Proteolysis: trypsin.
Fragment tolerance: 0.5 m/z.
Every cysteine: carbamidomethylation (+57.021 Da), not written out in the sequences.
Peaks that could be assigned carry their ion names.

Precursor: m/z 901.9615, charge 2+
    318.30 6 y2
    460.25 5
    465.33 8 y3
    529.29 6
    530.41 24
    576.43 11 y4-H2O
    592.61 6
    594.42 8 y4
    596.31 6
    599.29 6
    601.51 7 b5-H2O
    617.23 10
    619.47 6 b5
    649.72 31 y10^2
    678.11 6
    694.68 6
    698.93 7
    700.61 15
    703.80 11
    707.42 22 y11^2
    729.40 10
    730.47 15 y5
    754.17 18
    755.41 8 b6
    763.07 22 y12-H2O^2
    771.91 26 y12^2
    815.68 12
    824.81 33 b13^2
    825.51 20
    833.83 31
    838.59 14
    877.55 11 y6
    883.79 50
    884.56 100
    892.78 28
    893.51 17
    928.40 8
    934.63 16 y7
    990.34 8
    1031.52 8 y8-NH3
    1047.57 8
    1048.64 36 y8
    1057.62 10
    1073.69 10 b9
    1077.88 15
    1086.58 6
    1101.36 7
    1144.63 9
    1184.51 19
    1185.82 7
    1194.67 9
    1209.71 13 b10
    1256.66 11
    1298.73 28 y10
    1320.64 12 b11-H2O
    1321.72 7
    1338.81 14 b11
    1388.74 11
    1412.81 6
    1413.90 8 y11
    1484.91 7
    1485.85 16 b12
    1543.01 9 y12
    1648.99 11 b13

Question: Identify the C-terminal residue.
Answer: Lysine, K.

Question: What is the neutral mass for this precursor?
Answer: 1801.908 Da, the result of (m/z minus 1.00728) times 2.

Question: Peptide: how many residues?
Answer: Peptide length = 14 residues.

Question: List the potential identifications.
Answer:
1) FIEDNK[Label:13C(6)15N(2)]NGFK[Label:13C(6)15N(2)]EFYK[Label:13C(6)15N(2)] - 99%

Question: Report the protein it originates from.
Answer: Ketol-acid reductoisomerase (NADP(+)) (ilvC, A6QIQ2), residues 290 to 303.

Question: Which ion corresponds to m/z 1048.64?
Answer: m/z: 1048.64 | Ion: y8 | Description: the last 8 residues (NGFKEFYK), charge 1+

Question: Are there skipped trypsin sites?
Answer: None.